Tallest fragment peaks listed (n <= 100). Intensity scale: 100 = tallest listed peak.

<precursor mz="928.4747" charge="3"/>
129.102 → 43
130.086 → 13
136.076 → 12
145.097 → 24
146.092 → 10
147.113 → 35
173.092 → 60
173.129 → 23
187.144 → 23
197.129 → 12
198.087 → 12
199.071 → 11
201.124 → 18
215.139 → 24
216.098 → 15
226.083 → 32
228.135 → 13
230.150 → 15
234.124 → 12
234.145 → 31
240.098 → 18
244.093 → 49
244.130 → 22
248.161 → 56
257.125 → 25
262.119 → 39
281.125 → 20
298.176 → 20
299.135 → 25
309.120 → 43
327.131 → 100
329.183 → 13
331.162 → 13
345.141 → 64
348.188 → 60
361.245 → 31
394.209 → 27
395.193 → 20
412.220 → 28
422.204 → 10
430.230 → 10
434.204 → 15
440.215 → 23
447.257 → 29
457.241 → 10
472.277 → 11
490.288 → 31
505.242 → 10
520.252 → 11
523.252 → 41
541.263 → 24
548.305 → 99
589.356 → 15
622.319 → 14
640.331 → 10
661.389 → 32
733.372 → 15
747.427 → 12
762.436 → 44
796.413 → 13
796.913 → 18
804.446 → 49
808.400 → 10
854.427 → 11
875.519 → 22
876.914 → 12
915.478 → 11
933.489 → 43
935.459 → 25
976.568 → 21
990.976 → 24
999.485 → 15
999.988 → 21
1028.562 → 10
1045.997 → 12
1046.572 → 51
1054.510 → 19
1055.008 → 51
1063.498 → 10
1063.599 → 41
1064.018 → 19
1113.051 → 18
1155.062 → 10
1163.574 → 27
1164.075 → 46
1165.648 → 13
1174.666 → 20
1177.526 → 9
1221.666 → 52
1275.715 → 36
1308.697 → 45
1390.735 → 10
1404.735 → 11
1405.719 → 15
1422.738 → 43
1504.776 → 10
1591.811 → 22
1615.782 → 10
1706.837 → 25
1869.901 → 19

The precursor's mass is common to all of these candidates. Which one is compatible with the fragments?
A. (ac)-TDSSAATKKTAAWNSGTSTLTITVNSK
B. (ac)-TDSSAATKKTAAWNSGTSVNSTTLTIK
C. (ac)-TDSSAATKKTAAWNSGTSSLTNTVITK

Best fit: A
Matches (b and y ions) = 13 for A, 8 for B and 9 for C.

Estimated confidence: 0.98
Marked peaks: y1-H2O 129.102 | y1-NH3 130.086 | y1 147.113 | y2 234.145 | AAT internal 244.130 | y3-NH3 331.162 | y3 348.188 | y4-NH3 430.230 | y4 447.257 | y5 548.305 | y6 661.389 | y7 762.436 | y8 875.519 | y9 976.568 | y10-NH3 1046.572 | y10 1063.599 | y12 1221.666 | y13 1308.697 | y14-H2O 1404.735 | y14-NH3 1405.719 | y14 1422.738